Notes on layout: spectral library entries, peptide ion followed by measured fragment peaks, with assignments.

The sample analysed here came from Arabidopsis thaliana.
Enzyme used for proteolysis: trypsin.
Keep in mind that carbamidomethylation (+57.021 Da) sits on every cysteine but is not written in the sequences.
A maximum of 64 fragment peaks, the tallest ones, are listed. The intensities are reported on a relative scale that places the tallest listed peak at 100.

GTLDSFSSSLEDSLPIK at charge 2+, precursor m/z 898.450
147.112;10% "y1"
159.079;13% "b2"
162.326;3%
183.149;6% "internal LP-CO"
196.335;3%
200.139;4%
201.123;4% "internal SL"
211.144;6% "internal LP"
215.139;3% "internal TL"
221.232;3%
222.021;3%
227.769;4%
229.112;12%
235.106;5% "internal SF"
246.224;3%
254.149;17% "b3-H2O"
299.134;4%
357.249;65% "y3"
369.174;6% "b4-H2O"
375.163;5%
377.312;4%
387.187;9% "b4"
419.232;4%
451.707;4%
456.207;8% "b5-H2O"
470.333;9% "y4"
474.221;5% "b5"
490.195;5%
557.364;13% "y5"
571.281;5%
585.270;6%
603.278;7% "b6-H2O"
672.288;7%
672.391;10% "y6"
724.323;6%
779.373;5%
801.436;12% "y7"
820.116;5%
868.985;54%
890.020;6%
914.515;13% "y8"
1001.549;32% "y9"
1088.583;43% "y10"
1175.614;100% "y11"
1231.575;6%
1322.676;34% "y12"
1409.724;31% "y13"
1524.747;30% "y14"
Assignment confidence: confident

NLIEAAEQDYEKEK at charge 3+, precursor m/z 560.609
141.102;5%
143.081;4% "internal AA"
147.113;11% "y1"
155.082;5%
155.117;17%
173.092;7% "internal EA-CO"
183.113;24%
199.179;7%
200.139;100% "a2"
201.087;15% "internal EA"
215.139;22% "internal IE-CO"
226.119;7%
227.067;5%
228.134;33% "b2"
229.118;9%
229.217;4%
243.133;33% "internal IE"
258.145;8% "y2-H2O"
259.075;7%
272.122;7% "internal EAA"
276.156;8% "y2"
279.170;7%
281.085;5%
298.107;4%
307.160;4%
314.171;17% "internal IEA"
341.219;9% "b3"
355.121;6%
383.740;5%
404.249;20% "y3"
462.214;9%
484.302;5%
507.249;6%
517.231;7%
525.739;19% "y8-H2O²⁺"
533.295;10% "y4"
552.245;7%
570.262;20% "y9²⁺"
605.781;44% "y10²⁺"
632.366;7%
661.295;44% "y11-H2O²⁺"
670.302;33% "y11²⁺"
696.354;22% "y5"
726.847;47% "y12²⁺"
776.307;7%
789.559;7%
811.382;21% "y6"
922.413;20% "y7-NH3"
939.439;17% "y7"
1068.482;30% "y8"
1139.519;26% "y9"
1210.556;27% "y10"
Assignment confidence: confident